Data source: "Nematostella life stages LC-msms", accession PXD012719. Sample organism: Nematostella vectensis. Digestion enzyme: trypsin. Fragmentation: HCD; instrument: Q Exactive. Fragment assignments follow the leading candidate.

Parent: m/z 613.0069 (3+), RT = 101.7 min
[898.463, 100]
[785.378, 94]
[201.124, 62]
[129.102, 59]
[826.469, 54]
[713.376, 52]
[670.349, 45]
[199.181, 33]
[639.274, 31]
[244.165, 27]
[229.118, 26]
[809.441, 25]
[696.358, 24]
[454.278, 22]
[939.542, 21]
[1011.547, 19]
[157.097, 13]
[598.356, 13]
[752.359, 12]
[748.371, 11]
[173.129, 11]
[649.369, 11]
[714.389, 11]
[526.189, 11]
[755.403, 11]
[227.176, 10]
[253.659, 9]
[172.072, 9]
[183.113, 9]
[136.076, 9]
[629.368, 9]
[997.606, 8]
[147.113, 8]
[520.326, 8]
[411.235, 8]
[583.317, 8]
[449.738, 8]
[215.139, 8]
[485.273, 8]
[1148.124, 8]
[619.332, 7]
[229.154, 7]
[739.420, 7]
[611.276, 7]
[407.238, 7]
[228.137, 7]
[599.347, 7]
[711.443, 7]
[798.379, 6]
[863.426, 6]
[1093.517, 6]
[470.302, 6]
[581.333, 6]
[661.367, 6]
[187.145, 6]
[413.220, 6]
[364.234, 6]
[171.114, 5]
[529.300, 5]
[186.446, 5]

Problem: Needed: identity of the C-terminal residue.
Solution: Lysine (K)

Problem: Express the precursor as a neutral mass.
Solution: M = (m/z − 1.00728) × 3 = 1835.999 Da.

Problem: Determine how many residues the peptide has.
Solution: Its length is 16 residues.

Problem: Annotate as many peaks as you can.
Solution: 147.113 = y1, 454.278 = y4, 583.317 = y5, 670.349 = y6, 785.378 = y7, 898.463 = y8, 449.738 = y8++, 1011.547 = y9, 229.118 = b2, 470.302 = b4, 599.347 = b5, 713.376 = b6, 826.469 = b7, 939.542 = b8, 129.102 = y1-H2O, 581.333 = b5-H2O, 696.358 = b6-NH3, 809.441 = b7-NH3, 619.332 = b11-NH3++, 201.124 = a2, 199.181 = int LL-CO, 227.176 = int LL, 485.273 = int KLEN

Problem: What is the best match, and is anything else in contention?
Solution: DLKLENLLLDSEGHIK
Match probability: 0.99

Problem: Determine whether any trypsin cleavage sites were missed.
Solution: 1, located after K3.

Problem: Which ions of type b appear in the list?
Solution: b2, b4, b5, b6, b7 and b8.